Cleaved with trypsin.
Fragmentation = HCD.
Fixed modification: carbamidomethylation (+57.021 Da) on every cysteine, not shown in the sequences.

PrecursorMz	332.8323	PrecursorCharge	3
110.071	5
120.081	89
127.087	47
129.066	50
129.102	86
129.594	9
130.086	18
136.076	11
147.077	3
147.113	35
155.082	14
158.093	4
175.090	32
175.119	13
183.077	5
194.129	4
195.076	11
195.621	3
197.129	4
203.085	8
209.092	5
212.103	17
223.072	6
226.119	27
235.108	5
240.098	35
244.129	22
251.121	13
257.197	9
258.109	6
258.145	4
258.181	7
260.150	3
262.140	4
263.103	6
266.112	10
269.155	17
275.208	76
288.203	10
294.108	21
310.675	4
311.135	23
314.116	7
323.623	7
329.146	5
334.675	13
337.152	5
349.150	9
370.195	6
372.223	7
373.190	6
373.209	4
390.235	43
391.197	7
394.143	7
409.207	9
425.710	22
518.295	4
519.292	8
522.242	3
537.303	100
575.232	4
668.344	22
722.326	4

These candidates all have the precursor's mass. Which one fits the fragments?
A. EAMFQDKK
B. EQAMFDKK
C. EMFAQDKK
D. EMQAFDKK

Answer: B
Totals of matched b and y ions: 5 for A, 11 for B, 5 for C and 6 for D.

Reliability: 99%
Fragment ions: 537.303 y4 | 120.081 F immonium | 129.102 y1-H2O | 275.208 y2 | 390.235 y3 | 147.113 y1 | 240.098 b2-H2O | 175.090 int AM-CO | 311.135 b3-H2O | 425.710 y7-NH3^2 | 244.129 int DK | 668.344 y5 | 130.086 y1-NH3 | 269.155 y4^2 | 334.675 y5^2 | 129.594 y2-NH3^2 | 257.197 y2-H2O | 519.292 y4-H2O | 203.085 int AM | 258.181 y2-NH3 | 372.223 y3-H2O | 394.143 int MFD | 391.197 int FDK | 370.195 y6^2 | 263.103 int FD | 258.109 b2 | 235.108 int FD-CO | 329.146 b3 | 373.209 y3-NH3 | 522.242 int MFDK | 260.150 y4-H2O^2 | 195.621 y3^2